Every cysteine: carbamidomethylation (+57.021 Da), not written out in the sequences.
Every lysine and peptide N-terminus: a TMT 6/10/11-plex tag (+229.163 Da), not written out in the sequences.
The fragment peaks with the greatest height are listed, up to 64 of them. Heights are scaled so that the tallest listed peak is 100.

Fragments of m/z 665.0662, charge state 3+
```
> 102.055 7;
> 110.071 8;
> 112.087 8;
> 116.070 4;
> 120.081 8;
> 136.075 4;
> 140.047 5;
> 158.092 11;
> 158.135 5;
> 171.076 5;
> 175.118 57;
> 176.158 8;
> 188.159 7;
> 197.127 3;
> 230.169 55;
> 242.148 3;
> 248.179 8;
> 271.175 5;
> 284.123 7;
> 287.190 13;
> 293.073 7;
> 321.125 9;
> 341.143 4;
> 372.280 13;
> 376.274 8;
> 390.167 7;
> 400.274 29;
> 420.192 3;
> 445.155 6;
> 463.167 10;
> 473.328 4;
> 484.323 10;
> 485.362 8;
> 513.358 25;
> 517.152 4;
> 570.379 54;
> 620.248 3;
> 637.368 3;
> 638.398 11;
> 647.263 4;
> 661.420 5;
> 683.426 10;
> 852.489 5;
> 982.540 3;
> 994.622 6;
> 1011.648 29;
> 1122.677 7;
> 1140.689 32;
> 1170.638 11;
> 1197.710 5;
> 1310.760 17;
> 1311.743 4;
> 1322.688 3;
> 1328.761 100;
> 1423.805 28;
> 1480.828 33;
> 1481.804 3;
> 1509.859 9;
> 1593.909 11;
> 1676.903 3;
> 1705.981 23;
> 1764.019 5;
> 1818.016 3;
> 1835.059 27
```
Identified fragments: -
Rank 1: unknown
Neutral mass: 1992.177 Da

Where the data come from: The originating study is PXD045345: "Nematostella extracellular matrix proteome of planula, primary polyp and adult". The sample was taken from Nematostella vectensis. Recorded for this sample: material: decellularized mesoglea (extracellular matrix). Proteolysis: trypsin. Run on Q Exactive.